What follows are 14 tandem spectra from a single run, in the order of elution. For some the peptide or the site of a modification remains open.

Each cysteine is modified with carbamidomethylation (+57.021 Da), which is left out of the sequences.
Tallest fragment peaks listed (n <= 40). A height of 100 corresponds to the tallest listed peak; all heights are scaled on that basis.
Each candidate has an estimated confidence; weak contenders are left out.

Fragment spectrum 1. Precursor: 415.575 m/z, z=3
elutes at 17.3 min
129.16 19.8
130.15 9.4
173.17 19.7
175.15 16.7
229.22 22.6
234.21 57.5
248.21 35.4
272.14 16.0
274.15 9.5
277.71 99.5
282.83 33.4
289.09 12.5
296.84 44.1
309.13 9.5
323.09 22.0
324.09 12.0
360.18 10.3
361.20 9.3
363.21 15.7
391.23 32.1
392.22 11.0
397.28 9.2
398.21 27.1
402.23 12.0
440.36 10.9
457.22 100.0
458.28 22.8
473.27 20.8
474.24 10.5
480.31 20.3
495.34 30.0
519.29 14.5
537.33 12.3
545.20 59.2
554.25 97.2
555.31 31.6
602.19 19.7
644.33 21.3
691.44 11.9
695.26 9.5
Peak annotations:
- y1, 175.15
- y2, 289.09
- y3, 360.18
- y4, 457.22
- y4++, 229.22
- y5, 554.25
- y5++, 277.71
- b2, 173.17
- b4, 398.21
- b5, 495.34
- b5++, 248.21
- b6++, 296.84
- b7, 691.44
- y2-NH3, 272.14
- y4 isotope, 458.28
- y5 isotope, 555.31
Sequences that fit:
- TAKPPPVPPANR - very strong
Theoretical neutral mass: 1243.7037 Da
Bond coverage: 9 of 11
Precursor neutral mass: 1243.703 Da
Order taken from the database: T1-A2, K3-P4

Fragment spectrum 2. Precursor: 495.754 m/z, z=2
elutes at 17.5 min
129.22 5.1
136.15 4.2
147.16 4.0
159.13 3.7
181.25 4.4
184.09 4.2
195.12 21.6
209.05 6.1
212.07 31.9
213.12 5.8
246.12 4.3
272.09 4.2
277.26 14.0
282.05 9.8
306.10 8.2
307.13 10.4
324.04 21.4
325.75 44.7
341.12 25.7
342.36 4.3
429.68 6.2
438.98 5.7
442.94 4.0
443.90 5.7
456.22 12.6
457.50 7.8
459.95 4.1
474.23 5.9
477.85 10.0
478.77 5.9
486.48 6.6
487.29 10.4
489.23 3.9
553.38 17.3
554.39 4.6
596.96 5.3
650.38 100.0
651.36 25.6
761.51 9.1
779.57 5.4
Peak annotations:
- y2, 272.09
- y4, 456.22
- y5, 553.38
- y5++, 277.26
- y6, 650.38
- y6++, 325.75
- b2, 212.07
- b3, 341.12
- b2-NH3, 195.12
- b3-NH3, 324.04
- a2, 184.09
- y5 isotope, 554.39
- y6 isotope, 651.36
Sequences that fit:
- NPEPPPSPR - very strong
Theoretical neutral mass: 989.4930 Da
Bond coverage: 5 of 8
Precursor neutral mass: 989.493 Da
Order taken from the database: N1-P2, P6-S7, P8-R9

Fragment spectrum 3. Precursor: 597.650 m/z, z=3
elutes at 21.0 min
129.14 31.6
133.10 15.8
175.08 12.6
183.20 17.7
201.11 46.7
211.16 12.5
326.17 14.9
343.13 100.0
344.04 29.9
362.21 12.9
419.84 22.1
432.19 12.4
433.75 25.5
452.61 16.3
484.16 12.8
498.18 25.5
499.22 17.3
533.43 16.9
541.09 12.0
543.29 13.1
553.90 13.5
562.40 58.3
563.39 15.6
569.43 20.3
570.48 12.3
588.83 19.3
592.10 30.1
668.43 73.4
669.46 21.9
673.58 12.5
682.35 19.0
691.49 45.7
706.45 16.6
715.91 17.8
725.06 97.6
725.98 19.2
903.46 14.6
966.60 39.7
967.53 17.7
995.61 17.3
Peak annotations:
- y1, 175.08
- y3, 343.13
- y6, 668.43
- y9++, 543.29
- b5, 569.43
- b6, 706.45
- b7++, 433.75
- b8, 995.61
- b8++, 498.18
- b9++, 562.40
- b12++, 725.06
- b12-H2O++, 715.91
- y6 isotope, 669.46
Sequences that fit:
- LRDAIHCEKPIDPAR - very strong
Theoretical neutral mass: 1789.9257 Da
Bond coverage: 7 of 14
Precursor neutral mass: 1789.928 Da
Order taken from the database: L1-I5, P10-D12, P13-A14

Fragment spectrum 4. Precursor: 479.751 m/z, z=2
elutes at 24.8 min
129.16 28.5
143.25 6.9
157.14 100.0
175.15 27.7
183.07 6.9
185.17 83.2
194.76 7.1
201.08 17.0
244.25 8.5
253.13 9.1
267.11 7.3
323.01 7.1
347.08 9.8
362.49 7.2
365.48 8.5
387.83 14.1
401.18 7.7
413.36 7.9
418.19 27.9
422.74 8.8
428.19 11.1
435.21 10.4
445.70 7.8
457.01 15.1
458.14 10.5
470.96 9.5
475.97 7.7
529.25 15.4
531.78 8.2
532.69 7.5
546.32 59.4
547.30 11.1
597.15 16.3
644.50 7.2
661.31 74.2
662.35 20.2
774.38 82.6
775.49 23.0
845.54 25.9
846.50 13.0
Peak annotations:
- y1, 175.15
- y3, 418.19
- y4, 546.32
- y5, 661.31
- y6, 774.38
- y6++, 387.83
- y7, 845.54
- b2, 185.17
- b4, 413.36
- y3-NH3, 401.18
- y4-NH3, 529.25
- a2 or y1-H2O, 157.14
- prec-H2O++, 470.96
- y4 isotope, 547.30
- y5 isotope, 662.35
- y6 isotope, 775.49
- y7 isotope, 846.50
Sequences that fit:
- LALDQQDR - very strong
Theoretical neutral mass: 957.4880 Da
Bond coverage: 6 of 7
Precursor neutral mass: 957.487 Da
Order taken from the database: Q6-D7

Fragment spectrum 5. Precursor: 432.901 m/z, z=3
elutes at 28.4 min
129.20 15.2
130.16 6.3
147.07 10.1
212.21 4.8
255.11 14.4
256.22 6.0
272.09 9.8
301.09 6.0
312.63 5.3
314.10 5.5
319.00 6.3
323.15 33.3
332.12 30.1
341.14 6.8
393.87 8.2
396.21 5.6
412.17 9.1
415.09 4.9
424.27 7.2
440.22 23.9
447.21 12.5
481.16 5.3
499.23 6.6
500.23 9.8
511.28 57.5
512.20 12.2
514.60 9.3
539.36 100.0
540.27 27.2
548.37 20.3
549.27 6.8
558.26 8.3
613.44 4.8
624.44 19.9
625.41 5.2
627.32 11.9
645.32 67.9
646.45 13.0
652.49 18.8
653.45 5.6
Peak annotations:
- y1, 147.07
- y4, 332.12
- y5, 447.21
- y6, 548.37
- y7, 645.32
- y7++, 323.15
- b2, 272.09
- b4, 440.22
- b5, 539.36
- b6, 652.49
- y7-H2O, 627.32
- b2-NH3, 255.11
- a3, 341.14
- a4, 412.17
- a5 or b10++, 511.28
- y6 isotope, 549.27
- y7 isotope, 646.45
- b6 isotope, 653.45
Sequences that fit:
- DRPAVLPTDGGAK - very strong
Theoretical neutral mass: 1295.6834 Da
Bond coverage: 8 of 12
Precursor neutral mass: 1295.681 Da
Order taken from the database: D1-R2, P3-A4, G10-A12

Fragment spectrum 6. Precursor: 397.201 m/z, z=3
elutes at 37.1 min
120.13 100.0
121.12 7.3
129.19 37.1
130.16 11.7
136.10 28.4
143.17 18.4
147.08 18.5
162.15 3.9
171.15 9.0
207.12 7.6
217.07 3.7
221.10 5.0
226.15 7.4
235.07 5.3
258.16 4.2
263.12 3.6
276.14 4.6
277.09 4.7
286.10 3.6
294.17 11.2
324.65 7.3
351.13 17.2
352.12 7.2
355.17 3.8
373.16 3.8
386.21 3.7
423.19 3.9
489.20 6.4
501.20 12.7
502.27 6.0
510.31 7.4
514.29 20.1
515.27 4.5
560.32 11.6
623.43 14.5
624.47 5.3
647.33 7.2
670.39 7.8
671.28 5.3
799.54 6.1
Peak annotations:
- y1, 147.08
- y2, 294.17
- y3, 351.13
- y4, 514.29
- y6, 670.39
- y7, 799.54
- b2, 263.12
- y1-H2O, 129.19
- y2-H2O, 276.14
- b3-H2O, 373.16
- a2, 235.07
- imm. F, 120.13
- imm. Y, 136.10
- y4 isotope, 515.27
Sequences that fit:
- FDKEGVYGFK - very strong
Theoretical neutral mass: 1188.5815 Da
Bond coverage: 7 of 9
Precursor neutral mass: 1188.581 Da
Order taken from the database: F1-D2, G5-V6

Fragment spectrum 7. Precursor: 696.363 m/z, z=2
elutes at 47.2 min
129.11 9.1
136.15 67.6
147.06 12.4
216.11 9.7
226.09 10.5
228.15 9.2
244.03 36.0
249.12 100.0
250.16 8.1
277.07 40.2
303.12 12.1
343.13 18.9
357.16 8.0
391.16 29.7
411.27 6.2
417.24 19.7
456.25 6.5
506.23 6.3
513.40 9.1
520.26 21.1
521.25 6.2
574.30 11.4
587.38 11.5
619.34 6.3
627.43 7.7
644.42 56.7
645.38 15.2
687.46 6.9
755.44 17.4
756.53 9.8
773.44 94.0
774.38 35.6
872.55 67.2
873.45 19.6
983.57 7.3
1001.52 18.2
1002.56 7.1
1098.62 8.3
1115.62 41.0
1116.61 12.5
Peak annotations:
- y1, 147.06
- y3, 303.12
- y4, 417.24
- y6, 587.38
- y7, 644.42
- y8, 773.44
- y9, 872.55
- y10, 1001.52
- y11, 1115.62
- b2, 277.07
- b3, 391.16
- b4, 520.26
- b5, 619.34
- y1-H2O, 129.11
- y2-H2O, 228.15
- y5-NH3, 513.40
- y7-NH3, 627.43
- y8-H2O, 755.44
- y10-H2O, 983.57
- y11-NH3, 1098.62
- a2, 249.12
- prec-H2O++, 687.46
- b4 isotope, 521.25
- y7 isotope, 645.38
- y8-H2O isotope, 756.53
- y8 isotope, 774.38
- y9 isotope, 873.45
- y10 isotope, 1002.56
- y11 isotope, 1116.61
Sequences that fit:
- YLNEVEGGINGVK - very strong
Theoretical neutral mass: 1390.7092 Da
Bond coverage: 9 of 12
Precursor neutral mass: 1390.711 Da
Order taken from the database: Y1-L2, G8-I9, G11-V12

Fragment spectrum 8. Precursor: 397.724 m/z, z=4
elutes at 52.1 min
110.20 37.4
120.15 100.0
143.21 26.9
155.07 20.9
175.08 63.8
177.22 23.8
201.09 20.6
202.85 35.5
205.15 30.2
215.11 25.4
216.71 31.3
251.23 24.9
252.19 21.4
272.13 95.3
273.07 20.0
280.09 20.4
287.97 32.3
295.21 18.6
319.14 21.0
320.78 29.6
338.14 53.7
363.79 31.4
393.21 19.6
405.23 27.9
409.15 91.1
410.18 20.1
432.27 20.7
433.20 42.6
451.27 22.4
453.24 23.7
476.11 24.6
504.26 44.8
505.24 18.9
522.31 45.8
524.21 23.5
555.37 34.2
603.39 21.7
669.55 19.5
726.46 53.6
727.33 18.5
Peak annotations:
- y1, 175.08
- y2, 272.13
- y3, 409.15
- y3++, 205.15
- y4, 522.31
- y6, 726.46
- y6++, 363.79
- b3-H2O, 295.21
- b4-NH3, 433.20
- b6-NH3, 603.39
- b9-H2O++, 451.27
- y4-H2O or b5-NH3, 504.26
- prec-H2O++++, 393.21
- imm. H, 110.20
- imm. F, 120.15
- y3 isotope, 410.18
- y6 isotope, 727.33
Sequences that fit:
- QALHAVELGFLHPR - very strong
Theoretical neutral mass: 1586.8681 Da
Bond coverage: 5 of 13
Precursor neutral mass: 1586.867 Da
Order taken from the database: Q1-L8, G9-F10

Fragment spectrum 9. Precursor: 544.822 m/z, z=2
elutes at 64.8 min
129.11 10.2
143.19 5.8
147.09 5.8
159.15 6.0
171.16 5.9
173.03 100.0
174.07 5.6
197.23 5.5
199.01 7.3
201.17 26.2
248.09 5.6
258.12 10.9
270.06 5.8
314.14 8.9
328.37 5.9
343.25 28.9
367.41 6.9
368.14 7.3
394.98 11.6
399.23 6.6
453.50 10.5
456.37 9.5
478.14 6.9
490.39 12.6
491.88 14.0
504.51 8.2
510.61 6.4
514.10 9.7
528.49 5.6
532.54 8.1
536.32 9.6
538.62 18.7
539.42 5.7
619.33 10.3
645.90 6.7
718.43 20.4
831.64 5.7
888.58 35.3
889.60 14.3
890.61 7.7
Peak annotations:
- y1, 147.09
- y3, 343.25
- y4, 490.39
- y5, 619.33
- y6, 718.43
- y7, 831.64
- y8, 888.58
- b2, 201.17
- b3, 258.12
- y1-H2O, 129.11
- a2, 173.03
- y8 isotope, 889.60
Sequences that fit:
- TVGLVEFPVK - very strong
Theoretical neutral mass: 1087.6277 Da
Bond coverage: 7 of 9
Precursor neutral mass: 1087.629 Da
Order taken from the database: T1-V2, P8-V9

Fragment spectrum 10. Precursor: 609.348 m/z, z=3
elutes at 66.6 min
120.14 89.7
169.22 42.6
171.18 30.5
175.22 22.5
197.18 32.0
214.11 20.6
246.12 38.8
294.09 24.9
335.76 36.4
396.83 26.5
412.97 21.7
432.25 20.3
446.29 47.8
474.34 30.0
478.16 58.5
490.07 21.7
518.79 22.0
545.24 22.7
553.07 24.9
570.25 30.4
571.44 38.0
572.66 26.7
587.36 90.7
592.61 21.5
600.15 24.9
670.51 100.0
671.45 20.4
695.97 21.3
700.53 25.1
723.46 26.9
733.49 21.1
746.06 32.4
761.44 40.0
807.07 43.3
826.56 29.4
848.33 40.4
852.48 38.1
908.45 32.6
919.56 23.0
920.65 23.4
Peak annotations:
- y1, 175.22
- y4, 474.34
- y6, 670.51
- y6++, 335.76
- y14++, 807.07
- b2, 214.11
- b5, 570.25
- b15++, 826.56
- y9-H2O++, 490.07
- b2-NH3, 197.18
- b6 or b13++, 733.49
- y6 isotope, 671.45
Sequences that fit:
- VNLSRYPVNIPVIADR - strong
Theoretical neutral mass: 1825.0210 Da
Bond coverage: 5 of 15
Precursor neutral mass: 1825.022 Da
Order taken from the database: V1-N2, L3-R5, Y6-I10, P11-V12, I13-D15

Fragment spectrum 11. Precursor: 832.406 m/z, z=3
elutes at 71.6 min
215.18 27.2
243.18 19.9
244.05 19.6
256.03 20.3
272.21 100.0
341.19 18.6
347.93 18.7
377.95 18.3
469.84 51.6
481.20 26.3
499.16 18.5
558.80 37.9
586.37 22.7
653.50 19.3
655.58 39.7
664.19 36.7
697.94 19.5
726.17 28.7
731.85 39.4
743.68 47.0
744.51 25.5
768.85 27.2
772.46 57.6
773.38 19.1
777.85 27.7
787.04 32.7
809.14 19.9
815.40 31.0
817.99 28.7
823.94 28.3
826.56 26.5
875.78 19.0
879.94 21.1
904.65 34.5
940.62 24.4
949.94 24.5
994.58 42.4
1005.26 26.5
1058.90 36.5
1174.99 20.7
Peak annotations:
- y2, 272.21
- y16++, 777.85
- b2, 243.18
- y16-H2O++, 768.85
- a2, 215.18
- prec-H2O+++, 826.56
Sequences that fit:
- IEEVVGWQPGTEGGALEGTPTDPR - weak
Precursor neutral mass: 2494.196 Da

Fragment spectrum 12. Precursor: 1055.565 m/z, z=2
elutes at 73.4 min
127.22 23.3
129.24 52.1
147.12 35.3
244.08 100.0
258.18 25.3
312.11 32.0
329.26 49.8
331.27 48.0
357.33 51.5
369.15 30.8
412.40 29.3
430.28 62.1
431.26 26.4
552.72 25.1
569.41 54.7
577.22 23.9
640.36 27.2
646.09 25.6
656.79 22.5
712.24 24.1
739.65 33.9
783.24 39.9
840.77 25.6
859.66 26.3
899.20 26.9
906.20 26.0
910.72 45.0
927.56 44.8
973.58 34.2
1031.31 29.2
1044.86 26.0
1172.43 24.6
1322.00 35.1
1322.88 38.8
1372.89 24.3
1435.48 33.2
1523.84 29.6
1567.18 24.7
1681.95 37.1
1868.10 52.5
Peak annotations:
- y1, 147.12
- y2, 244.08
- y3, 331.27
- y4, 430.28
- b2, 129.24
- b3, 258.18
- b4, 357.33
- b6, 569.41
- b8, 739.65
- b13, 1322.00
- y4-H2O, 412.40
- y14-H2O, 1523.84
- a4, 329.26
- a7, 640.36
Sequences that fit:
- AGEVIVVAPDRVDLMDVSPK - very strong
Theoretical neutral mass: 2109.1140 Da
Bond coverage: 10 of 19
Precursor neutral mass: 2109.115 Da
Order taken from the database: A1-G2, I5-V6, V7-A8, P9-D13, L14-D16

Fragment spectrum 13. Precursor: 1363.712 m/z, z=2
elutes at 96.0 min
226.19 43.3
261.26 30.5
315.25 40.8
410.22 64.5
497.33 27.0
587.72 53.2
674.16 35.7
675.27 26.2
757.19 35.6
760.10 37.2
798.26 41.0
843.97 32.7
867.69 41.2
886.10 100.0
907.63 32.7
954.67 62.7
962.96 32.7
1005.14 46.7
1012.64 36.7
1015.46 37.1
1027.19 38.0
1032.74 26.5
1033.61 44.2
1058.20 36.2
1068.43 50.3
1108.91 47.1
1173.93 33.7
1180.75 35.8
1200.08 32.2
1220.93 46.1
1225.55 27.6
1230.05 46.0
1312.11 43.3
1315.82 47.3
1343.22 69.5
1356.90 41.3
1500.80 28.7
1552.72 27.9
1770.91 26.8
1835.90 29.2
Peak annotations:
- y9, 1033.61
- b2, 261.26
- b10, 1180.75
- b17, 1835.90
Sequences that fit:
- LFM[Oxidation]TEMASRPADLVDAATKARFLR - weak
- AGWKPADLDLIEANEAFAAQALAVNK - very weak
Different peptides fit this precursor.
Precursor neutral mass: 2725.409 Da

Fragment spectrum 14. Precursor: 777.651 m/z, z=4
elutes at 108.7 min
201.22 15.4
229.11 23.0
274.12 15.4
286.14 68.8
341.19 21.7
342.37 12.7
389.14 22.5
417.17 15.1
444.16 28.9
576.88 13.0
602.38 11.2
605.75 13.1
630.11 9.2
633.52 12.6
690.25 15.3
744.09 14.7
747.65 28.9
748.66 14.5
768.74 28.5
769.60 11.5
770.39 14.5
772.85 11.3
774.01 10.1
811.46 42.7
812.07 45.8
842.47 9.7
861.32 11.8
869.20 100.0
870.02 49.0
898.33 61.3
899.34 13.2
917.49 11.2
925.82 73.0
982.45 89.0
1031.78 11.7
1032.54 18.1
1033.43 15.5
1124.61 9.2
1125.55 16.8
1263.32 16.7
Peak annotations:
- y2, 274.12
- y9++, 576.88
- y10++, 633.52
- y11++, 690.25
- y12++, 747.65
- y14++, 811.46
- y15++, 869.20
- y16++, 925.82
- y17++, 982.45
- y18++, 1031.78
- y19++, 1124.61
- b2, 229.11
- b3, 286.14
- b4, 417.17
- b13++, 744.09
- b14-H2O++, 770.39
- a2, 201.22
- a4, 389.14
Sequences that fit:
- VEGMPACDWVLIDAGDILVHIFRPEVR - very strong
Theoretical neutral mass: 3106.5732 Da
Bond coverage: 14 of 26
Precursor neutral mass: 3106.575 Da
Order taken from the database: V1-E2, P5-D8, A14-G15, V19-E25, V26-R27

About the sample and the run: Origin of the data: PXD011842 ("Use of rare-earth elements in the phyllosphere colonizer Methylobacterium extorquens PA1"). Taxonomy: Methylorubrum extorquens PA1. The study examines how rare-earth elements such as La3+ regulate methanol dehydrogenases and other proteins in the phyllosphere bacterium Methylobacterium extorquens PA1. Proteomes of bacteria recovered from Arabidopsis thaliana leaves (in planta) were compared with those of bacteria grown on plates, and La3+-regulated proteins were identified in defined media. Conditions of this sample: strain: PA1; material: bacterial cells; setting: in planta (Arabidopsis thaliana phyllosphere). The digestion used trypsin. The mass spectrometer used was Orbitrap Fusion, with HCD as the fragmentation method. Fragment m/z values are accurate only to about 0.5.